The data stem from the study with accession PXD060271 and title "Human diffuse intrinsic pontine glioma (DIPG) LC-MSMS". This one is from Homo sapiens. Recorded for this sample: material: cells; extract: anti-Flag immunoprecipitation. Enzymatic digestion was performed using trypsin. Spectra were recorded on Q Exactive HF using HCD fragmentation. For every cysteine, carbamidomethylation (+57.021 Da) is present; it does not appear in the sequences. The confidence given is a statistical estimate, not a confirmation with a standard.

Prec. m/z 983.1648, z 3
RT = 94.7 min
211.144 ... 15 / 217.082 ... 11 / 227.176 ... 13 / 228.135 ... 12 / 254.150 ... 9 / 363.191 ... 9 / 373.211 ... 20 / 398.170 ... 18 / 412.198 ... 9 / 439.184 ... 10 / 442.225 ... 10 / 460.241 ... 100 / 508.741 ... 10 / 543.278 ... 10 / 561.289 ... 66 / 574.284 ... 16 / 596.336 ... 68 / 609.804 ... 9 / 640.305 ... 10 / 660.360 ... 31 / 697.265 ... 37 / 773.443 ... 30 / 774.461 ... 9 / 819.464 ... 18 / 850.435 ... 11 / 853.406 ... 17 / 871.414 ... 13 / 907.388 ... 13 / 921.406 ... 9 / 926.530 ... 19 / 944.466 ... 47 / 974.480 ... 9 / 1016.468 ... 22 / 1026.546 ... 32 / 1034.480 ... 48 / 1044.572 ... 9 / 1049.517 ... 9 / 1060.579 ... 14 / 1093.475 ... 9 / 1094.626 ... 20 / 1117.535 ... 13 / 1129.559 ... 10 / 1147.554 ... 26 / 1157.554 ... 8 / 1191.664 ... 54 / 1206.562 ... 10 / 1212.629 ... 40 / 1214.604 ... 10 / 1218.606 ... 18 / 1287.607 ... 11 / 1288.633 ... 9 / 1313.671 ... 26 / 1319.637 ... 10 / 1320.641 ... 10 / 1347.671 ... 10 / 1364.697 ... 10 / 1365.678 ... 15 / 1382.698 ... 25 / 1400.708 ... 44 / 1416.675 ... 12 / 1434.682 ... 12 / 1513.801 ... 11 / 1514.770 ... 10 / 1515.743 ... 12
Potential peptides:
1. AYYLEPLPLPPEDEEPPAPTLLEPEK: probable
Calculated mass: 2946.4790 Da
Precursor error: -2.2 ppm
Explained intensity: 27%
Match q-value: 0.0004
Source protein: Mediator of RNA polymerase II transcription subunit 12 (MED12, Q93074)
Assignments: 596.34 y(11)(2+) | 1191.66 y(11) | 944.47 y(17)(2+) | 697.27 internal PPEDEE | 373.21 y(3) | 1094.63 y(10) | 926.53 y(8) | 398.17 b(3) | 1060.58 b(9) | 850.44 b(7) | 640.31 b(5) | 439.18 internal PPED | 1049.52 y(19)(2+)